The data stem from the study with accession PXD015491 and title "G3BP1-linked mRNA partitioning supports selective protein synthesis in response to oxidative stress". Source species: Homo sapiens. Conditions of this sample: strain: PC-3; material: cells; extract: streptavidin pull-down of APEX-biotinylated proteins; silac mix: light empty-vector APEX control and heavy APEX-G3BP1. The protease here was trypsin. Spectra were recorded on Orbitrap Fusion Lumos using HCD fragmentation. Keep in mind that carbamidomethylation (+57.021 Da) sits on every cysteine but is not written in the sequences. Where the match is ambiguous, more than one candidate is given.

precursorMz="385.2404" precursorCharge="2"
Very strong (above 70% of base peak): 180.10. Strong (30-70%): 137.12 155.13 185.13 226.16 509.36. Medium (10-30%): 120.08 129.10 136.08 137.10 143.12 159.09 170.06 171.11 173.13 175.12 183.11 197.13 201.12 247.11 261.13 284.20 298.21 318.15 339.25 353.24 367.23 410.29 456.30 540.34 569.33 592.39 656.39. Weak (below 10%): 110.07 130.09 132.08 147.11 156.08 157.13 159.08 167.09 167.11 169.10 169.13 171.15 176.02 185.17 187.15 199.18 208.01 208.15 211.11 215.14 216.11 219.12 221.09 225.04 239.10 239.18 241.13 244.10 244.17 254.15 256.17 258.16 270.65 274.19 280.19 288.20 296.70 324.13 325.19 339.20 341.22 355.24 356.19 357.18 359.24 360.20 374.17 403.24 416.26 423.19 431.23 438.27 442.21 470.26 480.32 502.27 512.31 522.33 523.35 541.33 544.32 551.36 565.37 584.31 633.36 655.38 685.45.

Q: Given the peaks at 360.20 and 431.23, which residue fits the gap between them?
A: The separation is 71.03, consistent with alanine (A) at residue mass 71.04.

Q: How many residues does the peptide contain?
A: It contains 7 residues.

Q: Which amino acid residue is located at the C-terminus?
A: K, lysine.

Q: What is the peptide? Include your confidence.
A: LM[+15.9949]VALAK[+8.0142] - high, 99%

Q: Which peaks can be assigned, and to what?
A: 509.36 (y5), 226.16 (y2), 137.12 (y1-H2O), 155.13 (y1), 592.39 (y6-CH4SO), 410.29 (y4), 339.25 (y3), 197.13 (b2-CH4SO), 656.39 (y6), 318.15 (M[+15.9949]VA internal), 284.20 (VAL internal), 353.24 (precursor-CH4SO++), 261.13 (b2), 367.23 (b4-CH4SO), 431.23 (b4), 355.24 (VALA internal), 360.20 (b3), 480.32 (b5-CH4SO), 208.15 (y2-H2O), 551.36 (b6-CH4SO), 544.32 (b5), 403.24 (a4), 256.17 (ALA internal)

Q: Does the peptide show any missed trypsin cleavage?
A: No, none.

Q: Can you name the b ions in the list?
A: b2, b3, b4 and b5.